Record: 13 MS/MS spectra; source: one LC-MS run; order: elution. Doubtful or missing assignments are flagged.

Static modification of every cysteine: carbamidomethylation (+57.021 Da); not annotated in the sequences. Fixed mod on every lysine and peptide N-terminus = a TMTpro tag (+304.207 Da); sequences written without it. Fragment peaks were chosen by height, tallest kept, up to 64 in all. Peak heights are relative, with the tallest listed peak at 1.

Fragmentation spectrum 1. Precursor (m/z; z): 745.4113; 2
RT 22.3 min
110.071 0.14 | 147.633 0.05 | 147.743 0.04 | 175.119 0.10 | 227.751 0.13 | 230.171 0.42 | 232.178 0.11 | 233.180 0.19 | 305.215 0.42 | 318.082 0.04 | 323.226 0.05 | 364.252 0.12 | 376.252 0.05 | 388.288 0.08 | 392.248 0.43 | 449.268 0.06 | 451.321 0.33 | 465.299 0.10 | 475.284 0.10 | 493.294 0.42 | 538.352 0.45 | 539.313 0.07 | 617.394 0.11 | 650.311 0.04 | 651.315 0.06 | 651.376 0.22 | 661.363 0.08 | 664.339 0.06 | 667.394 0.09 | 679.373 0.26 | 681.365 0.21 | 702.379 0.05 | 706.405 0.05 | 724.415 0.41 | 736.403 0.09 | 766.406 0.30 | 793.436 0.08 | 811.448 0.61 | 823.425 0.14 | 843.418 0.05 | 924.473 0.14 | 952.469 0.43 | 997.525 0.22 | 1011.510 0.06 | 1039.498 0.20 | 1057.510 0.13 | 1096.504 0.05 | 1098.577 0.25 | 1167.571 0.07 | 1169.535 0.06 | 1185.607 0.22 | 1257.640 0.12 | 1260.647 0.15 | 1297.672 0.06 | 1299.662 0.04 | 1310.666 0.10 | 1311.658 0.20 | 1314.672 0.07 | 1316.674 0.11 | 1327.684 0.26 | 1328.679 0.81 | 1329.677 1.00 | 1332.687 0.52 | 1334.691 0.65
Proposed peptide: STWSGESK 99%
Matched intensity: 47%
Cleavages seen: 7 of 7
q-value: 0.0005
Protein: Nucleolin (NCL, P19338)
Protein's organism: Homo sapiens
Order not shown by the fragments: none
Fragment annotation: y1 (451.321), y2 (538.352), y3 (667.394), y4 (724.415), y5 (811.448), y6 (997.525), y7 (1098.577), b1 (392.248), b2 (493.294), b3 (679.373), b4 (766.406), b5 (823.425), b6 (952.469), b7 (1039.498), y4-H2O (706.405), y5-H2O (793.436), b2-H2O (475.284), b3-H2O (661.363), a1 (364.252), a2 (465.299), a3 (651.376), a6 (924.473), a7 (1011.510), p-H2O(2+) (736.403), whole tag (305.215)

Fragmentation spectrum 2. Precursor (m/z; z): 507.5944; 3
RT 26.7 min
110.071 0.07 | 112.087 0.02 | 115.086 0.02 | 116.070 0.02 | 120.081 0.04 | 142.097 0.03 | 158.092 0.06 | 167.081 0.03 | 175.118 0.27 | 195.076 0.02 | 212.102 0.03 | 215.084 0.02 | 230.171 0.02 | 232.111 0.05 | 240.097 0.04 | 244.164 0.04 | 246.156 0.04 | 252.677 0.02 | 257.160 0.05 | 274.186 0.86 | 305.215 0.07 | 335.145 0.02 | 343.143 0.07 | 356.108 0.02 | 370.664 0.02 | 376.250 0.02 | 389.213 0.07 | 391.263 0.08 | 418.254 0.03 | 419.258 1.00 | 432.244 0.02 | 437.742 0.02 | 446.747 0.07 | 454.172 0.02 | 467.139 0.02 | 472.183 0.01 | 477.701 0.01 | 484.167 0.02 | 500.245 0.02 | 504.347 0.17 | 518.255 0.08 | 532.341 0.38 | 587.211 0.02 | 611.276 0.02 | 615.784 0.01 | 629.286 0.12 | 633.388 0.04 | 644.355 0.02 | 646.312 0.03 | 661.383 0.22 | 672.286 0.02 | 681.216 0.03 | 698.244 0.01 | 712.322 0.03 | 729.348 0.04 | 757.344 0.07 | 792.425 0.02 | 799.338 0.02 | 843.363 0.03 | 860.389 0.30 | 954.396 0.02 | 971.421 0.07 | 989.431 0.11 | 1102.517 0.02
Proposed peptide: NIEMT[-18.0106]QEDVR 90%
Matched intensity: 82%
Cleavages seen: 9 of 9
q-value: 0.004
Protein: U5 small nuclear ribonucleoprotein 200 kDa helicase (SNRNP200, O75643)
Protein's organism: Homo sapiens
Order not shown by the fragments: none
Fragment annotation: y1 (175.118), y2 (274.186), y3 (389.213), y4 (518.255), y5 (646.312), y6 (729.348), y7 (860.389), y8 (989.431), y9 (1102.517), b1 (419.258), b2 (532.341), b3 (661.383), b4 (792.425), y1-NH3 (158.092), y2-NH3 (257.160), y4-H2O (500.245), y5-NH3 (629.286), y6-NH3 (712.322), y7-NH3 (843.363), y8-H2O (971.421), b3-NH3 (644.355), a1 (391.263), a2 (504.347), a3 (633.388), internal T[-18.0106]Q (212.102), internal MT[-18.0106] (215.084), internal MT[-18.0106]Q (343.143), internal EMT[-18.0106]Q (472.183), imm(R-NH3) (112.087), whole tag (305.215)

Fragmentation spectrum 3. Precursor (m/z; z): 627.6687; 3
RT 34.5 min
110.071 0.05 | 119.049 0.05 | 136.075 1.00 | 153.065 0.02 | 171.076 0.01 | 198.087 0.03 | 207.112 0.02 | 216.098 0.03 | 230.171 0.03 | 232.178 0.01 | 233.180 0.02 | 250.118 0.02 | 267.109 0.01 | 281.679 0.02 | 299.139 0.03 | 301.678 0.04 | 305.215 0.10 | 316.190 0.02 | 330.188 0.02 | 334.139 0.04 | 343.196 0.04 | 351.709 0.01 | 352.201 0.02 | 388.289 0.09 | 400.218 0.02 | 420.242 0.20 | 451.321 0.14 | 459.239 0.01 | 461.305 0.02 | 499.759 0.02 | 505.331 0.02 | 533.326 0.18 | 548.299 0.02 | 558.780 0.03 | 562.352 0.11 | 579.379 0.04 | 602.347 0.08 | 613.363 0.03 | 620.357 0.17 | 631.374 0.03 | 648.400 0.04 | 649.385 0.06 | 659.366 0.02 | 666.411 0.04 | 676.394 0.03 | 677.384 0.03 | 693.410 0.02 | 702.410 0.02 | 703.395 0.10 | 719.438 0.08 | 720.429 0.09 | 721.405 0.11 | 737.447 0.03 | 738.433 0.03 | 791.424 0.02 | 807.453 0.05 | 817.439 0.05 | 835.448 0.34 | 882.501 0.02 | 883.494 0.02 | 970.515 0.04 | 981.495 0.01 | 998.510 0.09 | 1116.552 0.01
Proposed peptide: unidentified

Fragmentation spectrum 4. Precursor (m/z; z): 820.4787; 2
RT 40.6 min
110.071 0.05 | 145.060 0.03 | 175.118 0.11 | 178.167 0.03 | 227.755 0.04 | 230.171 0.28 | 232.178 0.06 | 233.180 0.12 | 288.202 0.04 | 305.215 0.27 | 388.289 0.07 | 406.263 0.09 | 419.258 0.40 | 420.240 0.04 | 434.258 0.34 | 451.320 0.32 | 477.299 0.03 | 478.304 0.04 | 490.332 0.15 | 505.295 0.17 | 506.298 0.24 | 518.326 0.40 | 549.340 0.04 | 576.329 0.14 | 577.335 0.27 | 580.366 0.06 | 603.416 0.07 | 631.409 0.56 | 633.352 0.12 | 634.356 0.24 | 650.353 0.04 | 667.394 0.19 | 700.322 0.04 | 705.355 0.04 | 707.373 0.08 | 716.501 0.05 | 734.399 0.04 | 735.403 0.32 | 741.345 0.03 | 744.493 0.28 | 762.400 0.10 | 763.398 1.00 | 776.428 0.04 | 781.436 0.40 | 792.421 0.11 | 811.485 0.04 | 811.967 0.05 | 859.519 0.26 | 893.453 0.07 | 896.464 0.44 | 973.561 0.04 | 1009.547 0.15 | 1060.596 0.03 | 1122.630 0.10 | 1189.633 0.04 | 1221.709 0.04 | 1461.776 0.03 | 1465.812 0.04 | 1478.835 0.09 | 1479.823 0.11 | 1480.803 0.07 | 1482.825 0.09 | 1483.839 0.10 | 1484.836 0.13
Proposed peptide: NVLLN[+0.9840]NSEK 99%
Matched intensity: 45%
Cleavages seen: 8 of 8
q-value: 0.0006
Protein: RNA cytosine C(5)-methyltransferase NSUN2 (NSUN2, Q08J23)
Protein's organism: Homo sapiens
Order not shown by the fragments: none
Fragment annotation: y1 (451.320), y2 (580.366), y3 (667.394), y4 (781.436), y5 (896.464), y6 (1009.547), y7 (1122.630), y8 (1221.709), b1 (419.258), b2 (518.326), b3 (631.409), b4 (744.493), b5 (859.519), b6 (973.561), b7 (1060.596), b8 (1189.633), a2 (490.332), a3 (603.416), a4 (716.501), p-NH3(2+) (811.967), whole tag (305.215)

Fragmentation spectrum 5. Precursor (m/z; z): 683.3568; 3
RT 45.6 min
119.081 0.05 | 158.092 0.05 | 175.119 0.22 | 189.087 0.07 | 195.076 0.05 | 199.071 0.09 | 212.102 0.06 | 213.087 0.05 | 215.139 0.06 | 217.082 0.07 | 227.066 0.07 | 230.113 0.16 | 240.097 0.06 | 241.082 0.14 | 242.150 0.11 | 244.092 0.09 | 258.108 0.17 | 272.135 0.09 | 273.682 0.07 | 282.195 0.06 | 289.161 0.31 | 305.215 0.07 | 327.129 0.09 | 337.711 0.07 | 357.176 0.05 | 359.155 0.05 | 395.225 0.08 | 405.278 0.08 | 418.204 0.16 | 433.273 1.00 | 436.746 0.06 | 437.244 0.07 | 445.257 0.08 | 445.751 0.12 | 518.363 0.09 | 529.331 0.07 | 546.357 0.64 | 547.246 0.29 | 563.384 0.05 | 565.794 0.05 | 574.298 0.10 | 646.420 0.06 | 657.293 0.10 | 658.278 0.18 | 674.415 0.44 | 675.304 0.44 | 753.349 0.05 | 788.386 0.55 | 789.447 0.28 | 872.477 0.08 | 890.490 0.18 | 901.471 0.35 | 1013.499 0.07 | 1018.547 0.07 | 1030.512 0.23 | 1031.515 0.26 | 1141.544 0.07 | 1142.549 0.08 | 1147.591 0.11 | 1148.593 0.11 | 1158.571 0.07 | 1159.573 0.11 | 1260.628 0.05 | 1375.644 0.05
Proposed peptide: QLQDTQELLQEENR 99%
Matched intensity: 83%
Cleavages seen: 13 of 13
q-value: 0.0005
Protein: Myosin-9 (MYH9, P35579)
Protein's organism: Homo sapiens
Order not shown by the fragments: none
Fragment annotation: y1 (175.119), y2 (289.161), y3 (418.204), y4 (547.246), y5 (675.304), y6 (788.386), y7 (901.471), y8 (1030.512), y9 (1158.571), b1 (433.273), b2 (546.357), b3 (674.415), b4 (789.447), b5 (890.490), b6 (1018.547), b7 (1147.591), y1-NH3 (158.092), y2-NH3 (272.135), y5-H2O (657.293), y5-NH3 (658.278), y9-NH3 (1141.544), b2-NH3 (529.331), b5-H2O (872.477), a1 (405.278), a2 (518.363), a3 (646.420), internal DT-CO (189.087), internal DT-H2O (199.071), internal TQ-H2O (212.102), internal DT (217.082), internal TQ (230.113), internal QE-H2O (240.097), internal LQ (242.150), internal QD (244.092), internal QE (258.108), internal LQD (357.176), internal TQE (359.155), whole tag (305.215), y8+i (1031.515), y9-NH3+i (1142.549), b7+i (1148.593)

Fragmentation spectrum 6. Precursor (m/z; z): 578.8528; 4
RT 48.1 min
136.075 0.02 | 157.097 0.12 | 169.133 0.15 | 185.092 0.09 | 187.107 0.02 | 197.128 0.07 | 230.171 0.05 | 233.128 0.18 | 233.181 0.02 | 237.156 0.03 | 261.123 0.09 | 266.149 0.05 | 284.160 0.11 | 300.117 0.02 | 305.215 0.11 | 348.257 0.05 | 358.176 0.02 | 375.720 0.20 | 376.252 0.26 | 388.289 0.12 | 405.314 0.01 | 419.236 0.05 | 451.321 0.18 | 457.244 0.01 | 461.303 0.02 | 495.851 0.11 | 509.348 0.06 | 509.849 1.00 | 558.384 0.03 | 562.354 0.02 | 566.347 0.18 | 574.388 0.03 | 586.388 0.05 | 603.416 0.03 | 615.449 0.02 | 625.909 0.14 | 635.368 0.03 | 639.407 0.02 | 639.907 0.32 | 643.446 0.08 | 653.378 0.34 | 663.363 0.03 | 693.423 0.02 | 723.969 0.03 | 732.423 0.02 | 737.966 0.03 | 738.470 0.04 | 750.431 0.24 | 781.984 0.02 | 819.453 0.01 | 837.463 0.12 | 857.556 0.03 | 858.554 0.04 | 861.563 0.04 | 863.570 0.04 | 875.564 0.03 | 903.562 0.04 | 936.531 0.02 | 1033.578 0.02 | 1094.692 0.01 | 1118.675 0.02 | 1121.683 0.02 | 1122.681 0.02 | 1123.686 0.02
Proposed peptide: APLKPYPVSPSDK selected as M+1 99%
Matched intensity: 81%
Cleavages seen: 10 of 12
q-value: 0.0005
Protein: Isoleucine--tRNA ligase, cytoplasmic (IARS1, P41252)
Protein's organism: Homo sapiens
Order not shown by the fragments: P2-L3, P5-Y6
Fragment annotation: y1 (451.321), y2 (566.347), y3 (653.378), y4 (750.431), y4(2+) (375.720), y5 (837.463), y5(2+) (419.236), y6 (936.531), y7 (1033.578), b1 (376.252), b3 (586.388), b4(2+) (509.849), b6(2+) (639.907), b8(2+) (737.966), y3-H2O (635.368), y4-H2O (732.423), y5-H2O (819.453), a1 (348.257), internal SP-CO (157.097), internal PV-CO (169.133), internal SP (185.092), internal VS (187.107), internal PV (197.128), internal PY-CO (233.128), internal PY (261.123), internal PVS-H2O (266.149), internal PVS (284.160), internal PSD (300.117), internal PYP (358.176), internal PYPV (457.244), internal PLK (643.446), internal KPY (693.423), internal PLKPY (903.562), imm(Y) (136.075), whole tag (305.215), b8(2+)+i (738.470)

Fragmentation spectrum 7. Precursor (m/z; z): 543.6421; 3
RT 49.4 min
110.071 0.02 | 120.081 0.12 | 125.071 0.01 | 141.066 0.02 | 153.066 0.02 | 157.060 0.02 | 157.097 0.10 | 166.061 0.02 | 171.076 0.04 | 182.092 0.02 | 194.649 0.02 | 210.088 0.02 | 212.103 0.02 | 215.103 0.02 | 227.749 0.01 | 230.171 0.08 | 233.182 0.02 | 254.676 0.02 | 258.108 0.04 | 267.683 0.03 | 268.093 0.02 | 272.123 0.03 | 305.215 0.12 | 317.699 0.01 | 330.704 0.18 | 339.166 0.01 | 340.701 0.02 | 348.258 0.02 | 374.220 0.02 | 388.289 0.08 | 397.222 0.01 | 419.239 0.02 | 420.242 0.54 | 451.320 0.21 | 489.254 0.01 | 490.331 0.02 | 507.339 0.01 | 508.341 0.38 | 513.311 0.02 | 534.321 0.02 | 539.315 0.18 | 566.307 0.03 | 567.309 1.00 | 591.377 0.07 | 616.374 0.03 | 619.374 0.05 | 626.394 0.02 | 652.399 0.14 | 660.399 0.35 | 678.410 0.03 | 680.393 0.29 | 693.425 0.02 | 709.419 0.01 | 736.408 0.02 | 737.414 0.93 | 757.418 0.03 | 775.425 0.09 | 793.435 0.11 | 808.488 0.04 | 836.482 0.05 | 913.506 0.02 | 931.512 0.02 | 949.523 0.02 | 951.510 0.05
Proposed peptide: DFIGVDST[-18.0106]GK 80% / DFIGVDS[-18.0106]TGK 5%
Protein: Translation initiation factor eIF2B subunit gamma (EIF2B3, Q9NR50)
Protein's organism: Homo sapiens
Fragment annotation (top candidate): y1 (451.320), y2 (508.341), y2(2+) (254.676), y3 (591.377), y4 (678.410), y5 (793.435), y5(2+) (397.222), y7 (949.523), b1 (420.242), b2 (567.309), b3 (680.393), b4 (737.414), b5 (836.482), b6 (951.510), y2-H2O (490.331), y4-H2O (660.399), y4-H2O(2+) (330.704), y5-H2O (775.425), y7-H2O (931.512), a2 (539.315), a3 (652.399), a4 (709.419), a5 (808.488), internal T[-18.0106]G (141.066), internal ST[-18.0106]-H2O (153.066), internal GV (157.097), internal ST[-18.0106] (171.076), internal VD (215.103), internal GVD (272.123), imm(F) (120.081), whole tag (305.215)

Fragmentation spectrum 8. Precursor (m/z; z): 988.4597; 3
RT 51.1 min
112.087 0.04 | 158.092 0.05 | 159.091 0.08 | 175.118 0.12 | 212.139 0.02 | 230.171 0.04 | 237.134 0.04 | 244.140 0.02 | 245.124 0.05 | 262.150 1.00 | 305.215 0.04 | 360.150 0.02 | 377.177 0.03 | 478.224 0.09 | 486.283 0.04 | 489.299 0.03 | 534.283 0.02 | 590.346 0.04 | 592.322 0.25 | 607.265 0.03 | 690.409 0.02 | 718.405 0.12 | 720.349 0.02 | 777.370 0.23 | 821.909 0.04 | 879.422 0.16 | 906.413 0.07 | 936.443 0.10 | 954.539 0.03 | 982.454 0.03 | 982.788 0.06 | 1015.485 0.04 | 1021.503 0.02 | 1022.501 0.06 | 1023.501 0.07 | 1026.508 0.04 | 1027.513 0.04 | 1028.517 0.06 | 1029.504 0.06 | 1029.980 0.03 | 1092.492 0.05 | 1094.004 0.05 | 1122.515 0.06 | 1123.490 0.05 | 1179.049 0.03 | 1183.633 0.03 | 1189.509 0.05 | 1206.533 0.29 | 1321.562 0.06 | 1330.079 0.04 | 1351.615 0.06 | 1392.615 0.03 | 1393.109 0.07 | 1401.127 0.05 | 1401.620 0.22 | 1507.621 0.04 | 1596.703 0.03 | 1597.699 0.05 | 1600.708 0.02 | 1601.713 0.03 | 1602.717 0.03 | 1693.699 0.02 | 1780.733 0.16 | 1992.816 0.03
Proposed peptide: PSTQPRPDSWGEDNWEGLETDSR 99%
Matched intensity: 77%
Cleavages seen: 18 of 22
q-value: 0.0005
Protein: N-terminal kinase-like protein (SCYL1, Q96KG9)
Protein's organism: Homo sapiens
Order not shown by the fragments: P1-S2, P5-R6, P7-D8, G11-E12
Fragment annotation: y1 (175.118), y2 (262.150), y3 (377.177), y4 (478.224), y5 (607.265), y6 (720.349), y7 (777.370), y8 (906.413), y9 (1092.492), y10 (1206.533), y11 (1321.562), y13 (1507.621), y14 (1693.699), y15 (1780.733), y17 (1992.816), y19(2+) (1123.490), b2 (489.299), b3 (590.346), b4 (718.405), b6(2+) (486.283), b8 (1183.633), b8(2+) (592.322), b12(2+) (821.909), b13(2+) (879.422), b14(2+) (936.443), b16(2+) (1094.004), b17(2+) (1122.515), b18(2+) (1179.049), b21(2+) (1351.615), y1-NH3 (158.092), y2-H2O (244.140), y2-NH3 (245.124), y3-NH3 (360.150), y10-NH3 (1189.509), b6-NH3 (954.539), a4 (690.409), p-H2O(3+) (982.454), p-NH3(3+) (982.788), imm(R-NH3) (112.087), imm(W) (159.091), whole tag (305.215)

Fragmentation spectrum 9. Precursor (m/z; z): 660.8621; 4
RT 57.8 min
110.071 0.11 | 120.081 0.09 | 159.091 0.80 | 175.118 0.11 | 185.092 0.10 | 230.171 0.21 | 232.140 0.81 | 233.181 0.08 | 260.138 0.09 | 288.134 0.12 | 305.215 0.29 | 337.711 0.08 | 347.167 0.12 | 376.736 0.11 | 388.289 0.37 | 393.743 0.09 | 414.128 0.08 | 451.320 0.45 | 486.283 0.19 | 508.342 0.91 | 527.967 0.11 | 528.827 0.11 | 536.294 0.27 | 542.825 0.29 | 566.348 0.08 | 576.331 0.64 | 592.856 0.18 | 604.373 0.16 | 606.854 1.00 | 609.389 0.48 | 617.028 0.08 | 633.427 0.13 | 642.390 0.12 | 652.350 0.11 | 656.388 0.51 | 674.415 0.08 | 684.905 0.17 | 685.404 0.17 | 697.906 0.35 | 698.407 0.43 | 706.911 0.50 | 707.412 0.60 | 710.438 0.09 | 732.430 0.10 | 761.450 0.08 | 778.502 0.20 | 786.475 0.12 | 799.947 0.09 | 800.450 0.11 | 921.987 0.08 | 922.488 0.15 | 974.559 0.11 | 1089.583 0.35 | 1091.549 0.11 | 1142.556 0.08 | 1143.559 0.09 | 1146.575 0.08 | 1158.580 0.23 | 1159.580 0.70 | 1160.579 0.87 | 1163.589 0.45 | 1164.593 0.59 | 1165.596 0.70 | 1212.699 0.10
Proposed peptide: RLPDGQLQVTWEDSTTGK selected as M+1 99%
Matched intensity: 44%
Cleavages seen: 12 of 17
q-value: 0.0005
Protein: Thioredoxin reductase 2, mitochondrial (TXNRD2, Q9NNW7)
Protein's organism: Homo sapiens
Order not shown by the fragments: R1-D4, G5-Q6, E12-D13
Fragment annotation: y1 (451.320), y2 (508.342), y3 (609.389), y4 (710.438), b4 (786.475), b4(2+) (393.743), b6(2+) (486.283), b7(2+) (542.825), b8 (1212.699), b8(2+) (606.854), b9(2+) (656.388), b10(2+) (706.911), b11(2+) (799.947), b13(2+) (921.987), b10-H2O(2+) (697.906), imm(W) (159.091), whole tag (305.215), b10-H2O(2+)+i (698.407), b10(2+)+i (707.412), b11(2+)+i (800.450), b13(2+)+i (922.488)

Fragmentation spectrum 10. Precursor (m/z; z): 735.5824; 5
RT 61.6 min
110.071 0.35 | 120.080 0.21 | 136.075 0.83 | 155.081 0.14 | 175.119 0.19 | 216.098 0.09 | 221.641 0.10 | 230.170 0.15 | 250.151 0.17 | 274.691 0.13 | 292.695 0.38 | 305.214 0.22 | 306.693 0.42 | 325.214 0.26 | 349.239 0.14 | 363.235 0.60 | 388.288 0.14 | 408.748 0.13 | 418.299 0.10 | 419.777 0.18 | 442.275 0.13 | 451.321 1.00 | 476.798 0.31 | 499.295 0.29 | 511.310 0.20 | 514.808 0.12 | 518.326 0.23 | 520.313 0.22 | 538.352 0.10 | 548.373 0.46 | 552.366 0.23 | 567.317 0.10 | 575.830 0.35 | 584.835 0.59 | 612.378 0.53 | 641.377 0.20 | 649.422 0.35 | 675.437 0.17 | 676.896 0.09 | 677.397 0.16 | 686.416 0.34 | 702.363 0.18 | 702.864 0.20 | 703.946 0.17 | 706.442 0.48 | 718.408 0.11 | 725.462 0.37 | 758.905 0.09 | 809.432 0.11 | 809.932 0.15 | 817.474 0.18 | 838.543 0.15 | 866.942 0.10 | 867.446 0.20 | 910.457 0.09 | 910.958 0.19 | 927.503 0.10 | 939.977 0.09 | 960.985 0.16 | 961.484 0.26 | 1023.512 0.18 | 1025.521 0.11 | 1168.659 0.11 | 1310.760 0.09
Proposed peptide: none found

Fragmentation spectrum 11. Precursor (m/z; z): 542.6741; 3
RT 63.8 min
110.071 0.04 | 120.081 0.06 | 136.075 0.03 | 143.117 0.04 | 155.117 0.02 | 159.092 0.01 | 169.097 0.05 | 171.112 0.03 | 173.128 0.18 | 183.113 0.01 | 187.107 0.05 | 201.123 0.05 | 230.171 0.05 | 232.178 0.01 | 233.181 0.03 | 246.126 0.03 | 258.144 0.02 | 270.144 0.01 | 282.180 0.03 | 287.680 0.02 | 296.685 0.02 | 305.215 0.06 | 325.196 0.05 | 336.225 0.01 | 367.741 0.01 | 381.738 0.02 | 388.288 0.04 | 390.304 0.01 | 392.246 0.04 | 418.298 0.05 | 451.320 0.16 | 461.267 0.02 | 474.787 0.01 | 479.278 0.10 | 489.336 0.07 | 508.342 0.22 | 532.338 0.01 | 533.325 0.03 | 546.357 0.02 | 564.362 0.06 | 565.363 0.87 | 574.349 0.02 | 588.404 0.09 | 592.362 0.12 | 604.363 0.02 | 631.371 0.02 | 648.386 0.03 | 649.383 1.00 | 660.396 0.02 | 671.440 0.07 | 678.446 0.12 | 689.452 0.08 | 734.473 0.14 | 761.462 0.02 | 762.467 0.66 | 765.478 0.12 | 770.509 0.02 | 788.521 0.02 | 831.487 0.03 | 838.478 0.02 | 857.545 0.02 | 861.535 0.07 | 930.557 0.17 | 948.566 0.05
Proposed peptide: SSLGLVSLGGK 99%
Matched intensity: 79%
Cleavages seen: 10 of 10
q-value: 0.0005
Protein: Serpin H1 (SERPINH1, P50454)
Protein's organism: Homo sapiens
Order not shown by the fragments: none
Fragment annotation: y1 (451.320), y2 (508.342), y3 (565.363), y4 (678.446), y5 (765.478), b1 (392.246), b2 (479.278), b3 (592.362), b4 (649.383), b5 (762.467), b6 (861.535), b7 (948.566), b2-H2O (461.267), b3-H2O (574.349), b4-H2O (631.371), b7-H2O (930.557), a3 (564.362), a5 (734.473), internal LG-CO (143.117), internal VS-H2O (169.097), internal LG (171.112), internal SL-CO (173.128), internal SL-H2O (183.113), internal VS (187.107), internal SL (201.123), internal SLG (258.144), whole tag (305.215)

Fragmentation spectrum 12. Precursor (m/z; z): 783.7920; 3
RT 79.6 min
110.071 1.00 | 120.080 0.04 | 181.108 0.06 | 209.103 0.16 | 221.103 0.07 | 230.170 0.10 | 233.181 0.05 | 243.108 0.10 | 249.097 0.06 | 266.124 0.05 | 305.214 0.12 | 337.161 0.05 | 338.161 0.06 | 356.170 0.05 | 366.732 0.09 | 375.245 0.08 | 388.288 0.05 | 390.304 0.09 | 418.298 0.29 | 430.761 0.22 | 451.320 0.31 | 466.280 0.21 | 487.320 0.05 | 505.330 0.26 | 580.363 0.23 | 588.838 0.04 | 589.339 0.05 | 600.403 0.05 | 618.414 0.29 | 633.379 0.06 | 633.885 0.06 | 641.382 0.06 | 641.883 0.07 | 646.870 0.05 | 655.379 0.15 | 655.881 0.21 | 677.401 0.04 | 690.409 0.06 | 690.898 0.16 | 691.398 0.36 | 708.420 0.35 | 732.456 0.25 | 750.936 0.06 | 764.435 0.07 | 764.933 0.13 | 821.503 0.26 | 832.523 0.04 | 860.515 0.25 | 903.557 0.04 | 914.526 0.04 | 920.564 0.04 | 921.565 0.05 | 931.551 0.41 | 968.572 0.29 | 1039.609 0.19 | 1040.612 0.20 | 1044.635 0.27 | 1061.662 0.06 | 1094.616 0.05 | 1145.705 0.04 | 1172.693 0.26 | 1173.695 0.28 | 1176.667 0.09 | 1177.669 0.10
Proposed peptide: ISINQALQHAFIQEK selected as M+1 90%
Matched intensity: 83%
Cleavages seen: 14 of 14
Protein: Serine/threonine-protein kinase PRP4 homolog (PRP4K, Q13523)
Protein's organism: Homo sapiens
Order not shown by the fragments: none
Fragment annotation: y1 (451.320), y2 (580.363), y3 (708.420), y4 (821.503), y5 (968.572), y6 (1039.609), y7 (1176.667), y7(2+) (588.838), b1 (418.298), b2 (505.330), b3 (618.414), b4 (732.456), b5 (860.515), b6 (931.551), b7 (1044.635), b8 (1172.693), b9(2+) (655.379), b10(2+) (690.898), b11(2+) (764.435), y3-H2O (690.409), y3-NH3 (691.398), b2-H2O (487.320), b3-H2O (600.403), b6-NH3 (914.526), b9-NH3(2+) (646.870), a1 (390.304), a5 (832.523), a6 (903.557), internal HA-CO (181.108), internal HA (209.103), internal NQ (243.108), internal QH (266.124), internal QHA (337.161), internal HAF (356.170), imm(H) (110.071), imm(F) (120.080), whole tag (305.214), y7(2+)+i (589.339), b9(2+)+i (655.881), b11(2+)+i (764.933), y6+i (1040.612), b8+i (1173.695), y7+i (1177.669)

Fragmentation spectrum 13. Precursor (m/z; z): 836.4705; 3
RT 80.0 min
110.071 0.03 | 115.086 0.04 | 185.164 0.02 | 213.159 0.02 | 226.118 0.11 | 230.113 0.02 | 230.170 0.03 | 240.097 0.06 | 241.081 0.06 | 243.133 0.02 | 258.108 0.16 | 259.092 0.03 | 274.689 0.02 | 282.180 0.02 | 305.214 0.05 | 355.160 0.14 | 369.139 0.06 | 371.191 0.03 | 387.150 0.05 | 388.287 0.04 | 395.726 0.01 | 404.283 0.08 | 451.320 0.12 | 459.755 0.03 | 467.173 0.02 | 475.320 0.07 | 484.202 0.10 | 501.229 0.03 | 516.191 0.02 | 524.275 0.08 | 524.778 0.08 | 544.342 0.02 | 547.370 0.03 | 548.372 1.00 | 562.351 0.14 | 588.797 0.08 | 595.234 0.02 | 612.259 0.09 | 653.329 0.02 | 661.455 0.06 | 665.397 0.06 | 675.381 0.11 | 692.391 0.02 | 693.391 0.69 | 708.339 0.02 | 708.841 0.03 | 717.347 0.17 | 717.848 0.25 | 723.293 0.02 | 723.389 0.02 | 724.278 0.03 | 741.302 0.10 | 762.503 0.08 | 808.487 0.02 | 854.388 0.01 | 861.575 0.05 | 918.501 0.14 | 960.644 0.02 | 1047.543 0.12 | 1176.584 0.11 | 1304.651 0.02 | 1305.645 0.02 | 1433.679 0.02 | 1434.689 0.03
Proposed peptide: VASMPQEEQELVVTIPK selected as M+1 85% / other 15%
Matched intensity: 78%
Cleavages seen: 15 of 16
Protein: Bromodomain-containing protein 2 (BRD2, P25440)
Protein's organism: Homo sapiens
Order not shown by the fragments: P5-Q6
Fragment annotation: y1 (451.320), y2 (548.372), y2(2+) (274.689), y3 (661.455), y4 (762.503), y5 (861.575), y6 (960.644), b1 (404.283), b2 (475.320), b3 (562.351), b4 (693.391), b6 (918.501), b7 (1047.543), b8 (1176.584), b9 (1304.651), b10 (1433.679), b3-H2O (544.342), b4-H2O (675.381), a4 (665.397), internal LV-CO (185.164), internal LV (213.159), internal PQ (226.118), internal QE-CO (230.113), internal QE-H2O (240.097), internal EE-H2O (241.081), internal EL (243.133), internal QE (258.108), internal EE (259.092), internal PQE (355.160), internal QEE-H2O (369.139), internal QEL (371.191), internal QEE (387.150), internal PQEE (484.202), internal EEQE (516.191), internal PQEEQ (612.259), internal PQEEQE (741.302), whole tag (305.214), b9+i (1305.645), b10+i (1434.689)

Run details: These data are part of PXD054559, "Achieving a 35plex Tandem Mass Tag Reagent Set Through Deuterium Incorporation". In terms of species, the sample is from Homo sapiens. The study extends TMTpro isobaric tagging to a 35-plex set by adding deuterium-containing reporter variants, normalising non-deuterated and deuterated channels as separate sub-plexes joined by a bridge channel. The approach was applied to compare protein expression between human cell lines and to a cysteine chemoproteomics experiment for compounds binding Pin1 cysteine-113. Recorded for this sample: material: cells. The peptides result from digestion with trypsin. How were the ions fragmented? By HCD.